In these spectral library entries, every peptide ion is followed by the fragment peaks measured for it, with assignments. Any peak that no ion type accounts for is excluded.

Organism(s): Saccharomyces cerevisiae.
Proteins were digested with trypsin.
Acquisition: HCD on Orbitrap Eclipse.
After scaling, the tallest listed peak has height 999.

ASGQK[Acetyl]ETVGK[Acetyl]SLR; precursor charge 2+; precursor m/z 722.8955
- 126.091 (252) "imm(K(ac)-NH3)"
- 159.077 (94) "b(2)"
- 175.119 (125) "y(1)"
- 186.088 (80) "internal GQ"
- 198.088 (48) "b(3)-H2O"
- 273.120 (73) "internal SGQ"
- 282.146 (83) "internal K[Acetyl]E-H2O"
- 288.204 (54) "y(2)"
- 300.156 (81) "internal K[Acetyl]E"
- 326.147 (40) "b(4)-H2O"
- 344.157 (104) "b(4)"
- 356.194 (97) "internal GQK[Acetyl]"
- 375.236 (253) "y(3)"
- 443.226 (61) "internal SGQK[Acetyl]"
- 496.254 (42) "b(5)-H2O"
- 514.263 (115) "b(5)"
- 545.342 (97) "y(4)"
- 551.318 (56) "y(9) 2+"
- 602.363 (814) "y(5)"
- 606.343 (113) "y(10)-H2O 2+"
- 701.432 (352) "y(6)"
- 713.888 (47) "precursor-H2O 2+"
- 802.479 (794) "y(7)"
- 913.511 (105) "y(8)-H2O"
- 931.522 (999) "y(8)"
- 1083.619 (45) "y(9)-H2O"
- 1101.628 (644) "y(9)"
- 1286.710 (58) "y(11)"
Estimated probability: 0.90

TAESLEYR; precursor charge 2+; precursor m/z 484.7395
- 136.076 (624) "imm(Y)"
- 145.098 (999) "a(2)"
- 173.093 (445) "b(2)"
- 175.120 (713) "y(1)"
- 338.183 (313) "y(2)"
- 467.228 (169) "y(3)"
- 580.312 (206) "y(4)"
- 667.342 (634) "y(5)"
- 796.385 (992) "y(6)"
Estimated probability: 0.99

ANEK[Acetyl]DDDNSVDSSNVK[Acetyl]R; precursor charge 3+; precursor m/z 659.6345
- 175.119 (185) "y(1)"
- 315.132 (81) "b(3)"
- 345.226 (153) "y(2)"
- 444.293 (76) "y(3)"
- 485.237 (88) "b(4)"
- 516.198 (84) "b(9) 2+"
- 558.338 (159) "y(4)"
- 645.368 (143) "y(5)"
- 732.401 (352) "y(6)"
- 829.416 (74) "y(7)-H2O"
- 847.428 (999) "y(7)"
- 946.495 (140) "y(8)"
- 1013.383 (91) "b(9)-H2O"
- 1014.373 (97) "b(9)-NH3"
- 1031.393 (101) "b(9)"
Estimated probability: 0.90